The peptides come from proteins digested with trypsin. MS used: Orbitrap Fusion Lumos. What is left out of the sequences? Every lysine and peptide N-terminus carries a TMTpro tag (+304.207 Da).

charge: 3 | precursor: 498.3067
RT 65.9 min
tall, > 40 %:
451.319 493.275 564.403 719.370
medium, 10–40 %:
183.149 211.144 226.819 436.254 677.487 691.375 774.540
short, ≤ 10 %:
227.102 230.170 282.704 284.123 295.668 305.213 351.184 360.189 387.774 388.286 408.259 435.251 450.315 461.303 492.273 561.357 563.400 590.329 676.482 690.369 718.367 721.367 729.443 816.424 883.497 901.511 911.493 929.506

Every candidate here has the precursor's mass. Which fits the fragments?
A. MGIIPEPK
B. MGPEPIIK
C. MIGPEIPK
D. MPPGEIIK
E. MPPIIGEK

MGPEPIIK, candidate B.

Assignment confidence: confident
Fragment assignments:
y(1) 451.319
y(2) 564.403
y(2)^2 282.704
y(3) 677.487
y(4) 774.540
y(4)^2 387.774
b(1) 436.254
b(2) 493.275
b(3) 590.329
b(4) 719.370
b(5) 816.424
b(6) 929.506
b(6)-H2O 911.493
a(1) 408.259
a(4) 691.375
a(6) 901.511
internal PI-CO 183.149
internal PI 211.144
internal PE 227.102
internal GPE 284.123
cleaved tag 305.213